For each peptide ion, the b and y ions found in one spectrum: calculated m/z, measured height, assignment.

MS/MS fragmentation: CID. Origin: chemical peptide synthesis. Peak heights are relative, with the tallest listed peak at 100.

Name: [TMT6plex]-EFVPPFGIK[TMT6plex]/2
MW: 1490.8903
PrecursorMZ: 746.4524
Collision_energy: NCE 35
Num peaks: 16
359.213 10 b1
376.276 7 y1
444.281 10 y6^2+
489.360 2 y2
506.281 37 b2
546.381 6 y3
605.350 73 b3
693.450 4 y4
702.402 2 b4
790.502 8 y5
887.555 100 y6
946.524 2 b6
986.624 7 y7
1003.545 1 b7
1116.629 3 b8
1133.692 5 y8

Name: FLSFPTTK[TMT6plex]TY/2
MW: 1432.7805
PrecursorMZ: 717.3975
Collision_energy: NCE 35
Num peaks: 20
261.160 9 b2
283.129 5 y2
348.192 6 b3
470.271 27 y6^2+
495.260 7 b4
543.805 19 y7^2+
576.337 25 b8^2+
587.321 29 y8^2+
592.313 3 b5
626.861 60 b9^2+
640.387 8 y3
643.863 3 y9^2+
693.361 3 b6
741.434 5 y4
794.408 1 b7
842.482 5 y5
939.535 100 y6
1086.603 8 y7
1151.666 3 b8
1173.635 11 y8

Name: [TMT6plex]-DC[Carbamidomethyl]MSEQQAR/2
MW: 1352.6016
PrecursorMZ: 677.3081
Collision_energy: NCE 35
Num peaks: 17
246.156 13 y2
345.197 100 b1
359.678 1 y6^2+
374.215 8 y3
425.198 3 y7^2+
502.273 44 y4
505.228 28 b2
631.316 27 y5
636.268 43 b3
718.348 23 y6
723.300 34 b4
849.388 14 y7
852.343 97 b5
980.401 29 b6
1009.419 61 y8
1108.460 26 b7
1179.497 24 b8

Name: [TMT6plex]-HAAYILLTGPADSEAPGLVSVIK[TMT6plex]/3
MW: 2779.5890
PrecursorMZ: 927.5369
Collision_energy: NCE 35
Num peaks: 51
336.687 1 b4^2+
367.229 2 b1
376.276 24 y1
438.266 1 b2
444.310 1 y6^2+
449.771 5 b6^2+
472.821 2 y7^2+
489.360 38 y2
506.313 5 b7^2+
521.347 2 y8^2+
556.837 17 b8^2+
585.348 4 b9^2+
588.428 12 y3
633.874 3 b10^2+
664.903 2 y11^2+
669.393 3 b11^2+
672.367 5 b4
722.416 2 y12^2+
757.935 2 y13^2+
774.529 27 y5
785.451 10 b5
834.943 51 b14^2+
870.462 100 b15^2+
885.496 11 y16^2+
887.613 11 y6
898.535 17 b6
918.988 5 b16^2+
942.038 2 y17^2+
944.634 5 y7
998.580 4 y18^2+
1004.041 3 b18^2+
1011.619 15 b7
1041.687 93 y8
1055.122 9 y19^2+
1097.091 8 b20^2+
1112.667 36 b8
1136.654 3 y20^2+
1169.688 7 b9
1172.172 1 y21^2+
1203.167 25 b22^2+
1207.691 1 y22^2+
1241.767 8 y10
1266.741 5 b10
1328.799 8 y11
1337.778 2 b11
1443.826 4 y12
1452.805 3 b12
1611.916 5 y14
1668.879 7 b14
1739.917 15 b15
1769.985 1 y16

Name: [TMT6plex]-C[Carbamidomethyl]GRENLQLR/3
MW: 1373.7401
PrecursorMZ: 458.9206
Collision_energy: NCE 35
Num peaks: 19
175.119 18 y1
288.203 13 y2
302.165 15 b3^2+
366.687 10 b4^2+
386.719 2 y6^2+
390.201 8 b1
416.262 21 y3
423.708 24 b5^2+
447.222 31 b2
464.770 5 y7^2+
480.250 13 b6^2+
493.281 4 y8^2+
529.346 14 y4
544.279 100 b7^2+
600.821 65 b8^2+
603.323 5 b3
643.389 11 y5
772.431 9 y6
1087.552 1 b7

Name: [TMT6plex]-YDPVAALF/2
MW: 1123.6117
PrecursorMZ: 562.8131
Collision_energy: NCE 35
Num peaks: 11
166.086 4 y1
279.170 21 y2
350.207 12 y3
393.234 8 b1
421.245 6 y4
508.260 12 b2
520.313 15 y5
704.382 8 b4
775.419 10 b5
846.456 100 b6
959.540 6 b7